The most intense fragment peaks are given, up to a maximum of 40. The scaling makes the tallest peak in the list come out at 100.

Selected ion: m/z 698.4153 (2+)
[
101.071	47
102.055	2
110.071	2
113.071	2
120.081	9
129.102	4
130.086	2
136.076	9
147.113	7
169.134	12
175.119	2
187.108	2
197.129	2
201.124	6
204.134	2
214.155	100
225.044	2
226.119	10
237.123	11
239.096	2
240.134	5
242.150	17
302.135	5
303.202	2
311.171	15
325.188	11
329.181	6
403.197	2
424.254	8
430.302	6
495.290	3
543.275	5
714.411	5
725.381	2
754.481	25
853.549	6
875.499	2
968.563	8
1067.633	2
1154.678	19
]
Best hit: [Carbamidomethyl]-AISVDVPQVVALK - more likely than not, 70% or something else - less likely, 30%
What each peak is:
mz,ion
101.071,a1
129.102,y1-H2O
130.086,y1-NH3
147.113,y1
169.134,internal VP-CO
187.108,internal SV
197.129,internal VP
201.124,internal IS
214.155,a2
226.119,internal PQ
242.150,b2
302.135,internal SVD
311.171,b3-H2O
325.188,internal VPQ
329.181,b3
424.254,internal VPQV
430.302,y4
495.290,internal PQVVA
543.275,b5
754.481,y7
853.549,y8
1067.633,y10
1154.678,y11

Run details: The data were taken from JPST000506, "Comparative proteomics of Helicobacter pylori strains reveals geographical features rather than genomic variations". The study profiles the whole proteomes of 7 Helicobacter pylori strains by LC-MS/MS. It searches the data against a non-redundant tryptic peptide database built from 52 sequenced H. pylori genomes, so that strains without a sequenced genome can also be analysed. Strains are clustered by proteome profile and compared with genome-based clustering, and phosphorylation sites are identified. Sample details: organism: Helicobacter pylori. Protein digestion was performed with trypsin.